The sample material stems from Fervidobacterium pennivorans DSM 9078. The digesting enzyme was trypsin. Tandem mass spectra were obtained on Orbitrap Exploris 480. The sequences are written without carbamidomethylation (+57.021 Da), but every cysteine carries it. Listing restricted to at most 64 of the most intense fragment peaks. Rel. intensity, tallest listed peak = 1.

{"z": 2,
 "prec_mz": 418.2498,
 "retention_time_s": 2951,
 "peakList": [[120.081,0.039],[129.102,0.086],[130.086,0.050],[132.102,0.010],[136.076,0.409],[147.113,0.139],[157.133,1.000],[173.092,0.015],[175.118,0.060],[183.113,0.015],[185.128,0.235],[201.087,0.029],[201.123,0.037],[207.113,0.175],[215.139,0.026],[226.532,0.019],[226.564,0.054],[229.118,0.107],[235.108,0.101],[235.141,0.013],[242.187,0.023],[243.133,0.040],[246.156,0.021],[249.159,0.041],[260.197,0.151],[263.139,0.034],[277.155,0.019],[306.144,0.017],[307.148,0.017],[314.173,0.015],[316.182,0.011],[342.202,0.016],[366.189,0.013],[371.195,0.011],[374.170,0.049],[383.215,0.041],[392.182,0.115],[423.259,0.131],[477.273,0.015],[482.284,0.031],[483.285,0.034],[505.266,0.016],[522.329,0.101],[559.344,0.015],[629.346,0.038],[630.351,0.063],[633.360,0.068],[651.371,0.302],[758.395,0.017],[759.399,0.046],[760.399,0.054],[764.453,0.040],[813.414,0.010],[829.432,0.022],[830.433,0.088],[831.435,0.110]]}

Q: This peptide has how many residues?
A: It contains 7 residues.

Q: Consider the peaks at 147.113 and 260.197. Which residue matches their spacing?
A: Difference 113.084, in line with leucine or isoleucine (L/I) (residue mass 113.084).

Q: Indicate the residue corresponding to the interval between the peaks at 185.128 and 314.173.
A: Peak-to-peak difference 129.045; matches glutamate (E), residue mass 129.043.

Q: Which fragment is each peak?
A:
mz,ion
147.113,y1 +K
260.197,y2 +L
423.259,y3 +Y
522.329,y4 +V
651.371,y5 +E
764.453,y6 +L
185.128,b2 +AL
314.173,b3 +E
129.102,y1-H2O
130.086,y1-NH3
242.187,y2-H2O
633.360,y5-H2O
157.133,a2
201.123,int(EV-CO)
215.139,int(LE-CO)
229.118,int(EV)
243.133,int(LE)
249.159,int(YL-CO)
263.139,int(VY)
277.155,int(YL)
342.202,int(LEV)
374.170,int(EVY-H2O)
392.182,int(EVY)
505.266,int(LEVY)
136.076,immonium Y

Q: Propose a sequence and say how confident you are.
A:
1. ALEVYLK (95%)
2. LAEVYIK (5%)
Different peptides fit this precursor.

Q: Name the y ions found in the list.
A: y1, y2, y3, y4, y5 and y6.

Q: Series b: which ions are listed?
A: b2 and b3.

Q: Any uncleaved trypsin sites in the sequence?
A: The peptide contains none.